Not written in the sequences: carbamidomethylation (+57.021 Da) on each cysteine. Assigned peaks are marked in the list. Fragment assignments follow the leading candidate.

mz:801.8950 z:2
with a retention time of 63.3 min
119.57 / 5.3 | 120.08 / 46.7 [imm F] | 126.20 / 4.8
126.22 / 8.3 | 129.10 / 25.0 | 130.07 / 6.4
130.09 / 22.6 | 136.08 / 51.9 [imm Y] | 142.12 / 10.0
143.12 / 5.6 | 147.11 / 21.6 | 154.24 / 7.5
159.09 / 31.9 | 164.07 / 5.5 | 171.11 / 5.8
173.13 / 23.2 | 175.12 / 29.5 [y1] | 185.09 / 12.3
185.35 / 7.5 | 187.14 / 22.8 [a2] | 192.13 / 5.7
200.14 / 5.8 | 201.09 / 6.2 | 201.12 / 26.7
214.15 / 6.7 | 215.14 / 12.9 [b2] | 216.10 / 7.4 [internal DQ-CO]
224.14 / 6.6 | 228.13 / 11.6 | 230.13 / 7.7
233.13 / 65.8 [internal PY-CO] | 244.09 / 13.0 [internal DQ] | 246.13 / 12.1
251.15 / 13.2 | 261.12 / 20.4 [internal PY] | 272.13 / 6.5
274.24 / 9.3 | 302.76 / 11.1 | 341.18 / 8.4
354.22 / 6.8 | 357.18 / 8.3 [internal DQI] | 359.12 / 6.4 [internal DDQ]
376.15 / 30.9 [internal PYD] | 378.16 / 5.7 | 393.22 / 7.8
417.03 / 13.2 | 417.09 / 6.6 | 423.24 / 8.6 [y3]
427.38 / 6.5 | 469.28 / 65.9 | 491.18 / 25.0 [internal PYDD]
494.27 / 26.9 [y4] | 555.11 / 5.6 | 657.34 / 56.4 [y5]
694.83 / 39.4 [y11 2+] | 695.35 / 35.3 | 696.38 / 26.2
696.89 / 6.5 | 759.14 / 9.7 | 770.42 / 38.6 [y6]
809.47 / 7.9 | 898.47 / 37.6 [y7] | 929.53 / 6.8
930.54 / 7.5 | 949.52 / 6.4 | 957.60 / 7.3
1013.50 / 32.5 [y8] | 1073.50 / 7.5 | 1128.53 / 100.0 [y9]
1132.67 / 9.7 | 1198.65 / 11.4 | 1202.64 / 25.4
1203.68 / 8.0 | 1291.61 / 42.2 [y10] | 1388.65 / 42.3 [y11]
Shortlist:
* LTPYDDQIYATFR (prob. 99%)
Elemental formula: C74H107N17O23
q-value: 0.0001
Source protein: RE39629p (Dmel\CG7519, Q9VP29)
Residues: 52-64
Protein's organism: Drosophila melanogaster

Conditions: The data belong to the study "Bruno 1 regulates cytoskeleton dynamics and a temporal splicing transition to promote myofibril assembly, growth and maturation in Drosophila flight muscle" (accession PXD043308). The analysed material came from Drosophila melanogaster. Protein cleavage by trypsin. Fragmentation was carried out by HCD, with Q Exactive HF as the instrument.